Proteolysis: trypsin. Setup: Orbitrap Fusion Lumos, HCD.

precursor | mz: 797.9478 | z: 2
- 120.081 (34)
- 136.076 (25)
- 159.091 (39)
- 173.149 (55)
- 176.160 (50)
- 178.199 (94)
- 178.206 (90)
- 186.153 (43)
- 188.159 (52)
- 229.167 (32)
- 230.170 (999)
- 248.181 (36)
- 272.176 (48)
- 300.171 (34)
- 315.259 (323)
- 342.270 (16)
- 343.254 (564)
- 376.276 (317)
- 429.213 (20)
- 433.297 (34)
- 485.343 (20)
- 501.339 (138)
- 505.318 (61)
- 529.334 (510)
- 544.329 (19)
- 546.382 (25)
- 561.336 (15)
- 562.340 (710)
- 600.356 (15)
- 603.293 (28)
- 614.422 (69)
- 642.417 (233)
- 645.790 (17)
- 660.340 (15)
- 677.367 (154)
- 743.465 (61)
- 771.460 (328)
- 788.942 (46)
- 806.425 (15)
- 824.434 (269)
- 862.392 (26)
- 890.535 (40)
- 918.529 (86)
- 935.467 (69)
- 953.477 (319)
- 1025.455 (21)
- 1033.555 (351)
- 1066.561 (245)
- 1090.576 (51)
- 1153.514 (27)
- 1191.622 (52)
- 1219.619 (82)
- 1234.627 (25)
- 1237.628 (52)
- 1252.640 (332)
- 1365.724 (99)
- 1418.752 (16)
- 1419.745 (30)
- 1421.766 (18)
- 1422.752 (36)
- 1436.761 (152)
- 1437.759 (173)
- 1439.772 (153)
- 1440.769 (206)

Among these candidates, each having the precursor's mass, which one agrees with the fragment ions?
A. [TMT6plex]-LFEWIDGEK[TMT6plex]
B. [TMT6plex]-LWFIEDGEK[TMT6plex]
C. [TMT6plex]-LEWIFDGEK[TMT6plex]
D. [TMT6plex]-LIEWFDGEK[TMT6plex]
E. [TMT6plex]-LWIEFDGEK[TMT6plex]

E - [TMT6plex]-LWIEFDGEK[TMT6plex]. Matched b and y fragment ions: 10 for A, 13 for B, 12 for C, 12 for D and 16 for E.

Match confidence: 99%
What each peak is: F immonium (120.081), W immonium (159.091), tag ion (230.170), internal WI-28 (272.176), internal WI (300.171), a1 (315.259), b1 (343.254), y1 (376.276), internal WIE (429.213), a2 (501.339), y2 (505.318), b2 (529.334), y3-18 (544.329), y3 (562.340), a3 (614.422), b3 (642.417), y4-17 (660.340), y4 (677.367), a4 (743.465), b4 (771.460), precursor-18(2+) (788.942), y5-18 (806.425), y5 (824.434), a5 (890.535), b5 (918.529), y6-18 (935.467), y6 (953.477), b6 (1033.555), y7 (1066.561), b7 (1090.576), a8 (1191.622), b8 (1219.619), y8-18 (1234.627), y8 (1252.640)